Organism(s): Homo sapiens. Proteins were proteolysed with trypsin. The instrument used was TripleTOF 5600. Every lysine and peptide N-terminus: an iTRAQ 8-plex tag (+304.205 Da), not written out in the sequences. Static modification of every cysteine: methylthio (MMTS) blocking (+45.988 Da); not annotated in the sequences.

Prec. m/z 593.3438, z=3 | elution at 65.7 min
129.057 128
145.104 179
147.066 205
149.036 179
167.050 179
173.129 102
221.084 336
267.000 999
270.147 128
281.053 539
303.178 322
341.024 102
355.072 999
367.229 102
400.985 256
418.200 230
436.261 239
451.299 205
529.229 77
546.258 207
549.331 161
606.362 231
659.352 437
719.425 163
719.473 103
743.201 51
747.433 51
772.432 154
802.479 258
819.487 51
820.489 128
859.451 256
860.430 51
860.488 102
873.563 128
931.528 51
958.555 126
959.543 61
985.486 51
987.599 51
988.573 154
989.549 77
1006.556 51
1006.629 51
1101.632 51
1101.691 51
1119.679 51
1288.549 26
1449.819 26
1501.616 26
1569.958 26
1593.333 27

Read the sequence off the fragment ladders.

The precursor's neutral mass is 1777.010 Da, given m/z 593.3438 and charge 3+.

y series (read from the C-terminus; start 19.018, water plus a proton):
y 303.178: +284.160 = perhaps Q + R (order unknown)
y 418.200: +115.022 = D
y 546.258: +128.058 = Q
y 659.352: +113.094 = L/I
y 772.432: +113.080 = L/I
y 859.451: +87.019 = S
From the last y ion to the whole peptide (MH+): 918.57 = an open gap

b-ion series, N-terminus onward, starting at 1.007 (a proton):
b1 436.261: +435.254 = M with the terminal +304.21
b2 549.331: +113.070 = L/I
b3 606.362: +57.031 = G
b5 820.489: +214.127 = perhaps L/I + T (order unknown)
b 1119.679: +299.190 = an open gap

Joining the ladders at b 820.489 and y 859.451: 99.08 = V

These steps get as far as MLG[gap 214.127]VSLLQD[gap 284.160], leaving the gaps open. I and L are not distinguished.

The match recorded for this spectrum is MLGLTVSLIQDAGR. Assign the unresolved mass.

Gap 214.127 -> LT (214.132)
Gap 284.160 -> AGR (284.160)
Calculated mass 1777.007 Da; observed 1777.010 Da.

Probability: 99%
Assignments: 659.352 is y6, 303.178 is y3, 802.479 is b5-H2O, 859.451 is y8, 436.261 is b1, 606.362 is b3, 418.200 is y4, 546.258 is y5, 549.331 is b2, 772.432 is y7, 988.573 is b7-H2O, 820.489 is b5, 529.229 is y5-NH3, 1119.679 is b8